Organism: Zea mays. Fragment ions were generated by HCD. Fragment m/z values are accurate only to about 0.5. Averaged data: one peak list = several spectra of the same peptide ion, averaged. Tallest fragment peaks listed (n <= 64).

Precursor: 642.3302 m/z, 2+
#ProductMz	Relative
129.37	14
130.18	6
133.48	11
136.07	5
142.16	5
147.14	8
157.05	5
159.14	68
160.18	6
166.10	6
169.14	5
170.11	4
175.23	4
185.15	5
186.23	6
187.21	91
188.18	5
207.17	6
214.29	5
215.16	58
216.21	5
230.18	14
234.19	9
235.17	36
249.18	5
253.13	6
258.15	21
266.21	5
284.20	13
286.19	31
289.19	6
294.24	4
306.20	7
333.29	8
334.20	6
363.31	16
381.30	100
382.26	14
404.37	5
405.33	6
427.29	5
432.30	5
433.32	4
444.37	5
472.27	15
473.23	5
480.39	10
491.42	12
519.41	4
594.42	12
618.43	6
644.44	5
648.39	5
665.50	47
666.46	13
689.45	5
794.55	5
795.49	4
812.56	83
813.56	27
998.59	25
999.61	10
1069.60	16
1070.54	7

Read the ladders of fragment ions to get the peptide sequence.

With a charge of 2+, the precursor at m/z 642.3302 amounts to 1282.646 Da as a neutral molecule.

y series from the C-terminal end, starting value H2O + H+ (19.018):
y1 147.14: +128.12 = K/Q
y2 284.20: +137.06 = H
y3 381.30: +97.10 = P
y4 480.39: +99.09 = V
y5 594.42: +114.03 = N
y6 665.50: +71.08 = A
y7 812.56: +147.06 = F
y8 998.59: +186.03 = W
y9 1069.60: +71.01 = A
Delta mass, final y ion to intact peptide (MH+): 214.05 = a gap that could be D + V, or L/I + T

The b ions, taken from the N-terminus, build up from a proton (1.007):
b2 215.16: +214.15 = a gap that could be D + V, or L/I + T
b3 286.19: +71.03 = A
b4 472.27: +186.08 = W

Together the steps give <gap 214.15>AWFANVPH(K/Q), with each open stretch written as its mass.

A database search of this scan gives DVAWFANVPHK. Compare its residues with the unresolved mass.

DV weighs 214.095, for the gap of 214.15.
The peptide's calculated mass is 1282.646 Da.

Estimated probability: 99%
Ions assigned: 147.14 -> y1, 159.14 -> Imm-W, 187.21 -> a2, 215.16 -> b2, 258.15 -> a3, 266.21 -> y2-H2O, 284.20 -> y2, 286.19 -> b3, 333.29 -> y6++, 363.31 -> y3-H2O, 381.30 -> y3, 382.26 -> y3 isotope, 444.37 -> a4, 472.27 -> b4, 473.23 -> b4 isotope, 480.39 -> y4, 594.42 -> y5, 648.39 -> y6-NH3, 665.50 -> y6, 666.46 -> y6 isotope, 812.56 -> y7, 813.56 -> y7 isotope, 998.59 -> y8, 999.61 -> y8 isotope, 1069.60 -> y9, 1070.54 -> y9 isotope